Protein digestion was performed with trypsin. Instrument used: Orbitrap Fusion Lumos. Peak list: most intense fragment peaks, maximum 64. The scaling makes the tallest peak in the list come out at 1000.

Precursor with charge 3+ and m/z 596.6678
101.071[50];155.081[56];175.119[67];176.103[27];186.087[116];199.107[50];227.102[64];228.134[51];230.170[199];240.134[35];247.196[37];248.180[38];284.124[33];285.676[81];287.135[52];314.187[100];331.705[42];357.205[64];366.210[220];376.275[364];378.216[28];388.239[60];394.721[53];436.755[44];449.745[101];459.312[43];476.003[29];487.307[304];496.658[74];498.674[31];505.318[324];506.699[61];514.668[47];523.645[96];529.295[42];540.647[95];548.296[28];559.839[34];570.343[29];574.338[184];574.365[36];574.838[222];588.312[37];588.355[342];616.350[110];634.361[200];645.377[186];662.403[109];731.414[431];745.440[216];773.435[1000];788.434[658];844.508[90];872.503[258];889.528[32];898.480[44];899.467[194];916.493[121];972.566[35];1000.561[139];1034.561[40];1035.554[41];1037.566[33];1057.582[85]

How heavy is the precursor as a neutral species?
Take the m/z, subtract 1.00728, multiply what remains by 3, and you get 1786.982 Da.

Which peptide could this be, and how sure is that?
[TMT6plex]-GTVTGQVQGPEEK[TMT6plex]
Probability correct: 0.99

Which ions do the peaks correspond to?
376.28	y1
505.32	y2
634.36	y3
731.41	y4
366.21	y4 2+
788.43	y5
394.72	y5 2+
916.49	y6
388.24	b2
487.31	b3
588.36	b4
645.38	b5
773.44	b6
872.50	b7
1000.56	b8
1057.58	b9
616.35	y3-H2O
357.21	y4-H2O 2+
898.48	y6-H2O
899.47	y6-NH3
449.75	y6-H2O 2+
570.34	b4-H2O
459.31	a3
745.44	a6
844.51	a7
972.57	a8
155.08	int(GP)
186.09	int(GQ)
199.11	int(PE-CO)
227.10	int(PE)
228.13	int(QV)
284.12	int(GPE)
287.14	int(TGQ)
101.07	Imm-Q
230.17	cleaved tag

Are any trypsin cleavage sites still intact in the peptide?
No.

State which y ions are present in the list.
y1, y2, y3, y4, y5 and y6.